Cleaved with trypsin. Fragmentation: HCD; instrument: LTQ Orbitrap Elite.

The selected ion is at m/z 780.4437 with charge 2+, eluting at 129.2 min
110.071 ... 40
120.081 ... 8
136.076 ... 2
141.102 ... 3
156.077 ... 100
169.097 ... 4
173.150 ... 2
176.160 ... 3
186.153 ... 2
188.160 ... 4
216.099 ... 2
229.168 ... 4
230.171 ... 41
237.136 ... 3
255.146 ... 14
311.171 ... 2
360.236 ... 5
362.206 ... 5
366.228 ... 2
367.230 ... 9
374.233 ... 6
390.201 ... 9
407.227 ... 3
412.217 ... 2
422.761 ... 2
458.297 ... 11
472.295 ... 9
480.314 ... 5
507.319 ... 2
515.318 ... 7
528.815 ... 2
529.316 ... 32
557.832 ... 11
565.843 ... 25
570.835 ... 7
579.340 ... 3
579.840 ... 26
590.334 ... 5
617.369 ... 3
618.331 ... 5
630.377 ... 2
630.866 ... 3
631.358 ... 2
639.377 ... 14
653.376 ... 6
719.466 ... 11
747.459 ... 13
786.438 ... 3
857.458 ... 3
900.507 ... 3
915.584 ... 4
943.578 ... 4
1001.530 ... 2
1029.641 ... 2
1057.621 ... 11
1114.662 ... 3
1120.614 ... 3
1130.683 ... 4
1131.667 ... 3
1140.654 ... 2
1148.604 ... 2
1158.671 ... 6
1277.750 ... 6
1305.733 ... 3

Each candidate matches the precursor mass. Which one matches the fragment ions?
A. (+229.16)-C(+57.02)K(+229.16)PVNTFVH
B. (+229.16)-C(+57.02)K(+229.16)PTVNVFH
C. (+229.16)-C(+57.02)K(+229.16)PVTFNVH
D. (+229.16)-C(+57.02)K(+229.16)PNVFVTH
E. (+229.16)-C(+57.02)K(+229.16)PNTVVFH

A. b and y ions with a match: 12 for A, 5 for B, 8 for C, 5 for D and 5 for E.

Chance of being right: 0.99
Fragment annotation:
m/z 156.077: y1+
m/z 255.146: y2+
m/z 390.201: b1+
m/z 747.459: b2+
m/z 943.578: b4+
m/z 472.295: b4++
m/z 1057.621: b5+
m/z 529.316: b5++
m/z 1158.671: b6+
m/z 579.840: b6++
m/z 1305.733: b7+
m/z 653.376: b7++
m/z 237.136: y2-H2O+
m/z 1140.654: b6-H2O+
m/z 570.835: b6-H2O++
m/z 362.206: a1+
m/z 719.466: a2+
m/z 915.584: a4+
m/z 1130.683: a6+
m/z 1277.750: a7+
m/z 216.099: NT internal
m/z 311.171: PVN internal
m/z 412.217: PVNT internal
m/z 110.071: imm. H
m/z 120.081: imm. F
m/z 230.171: whole tag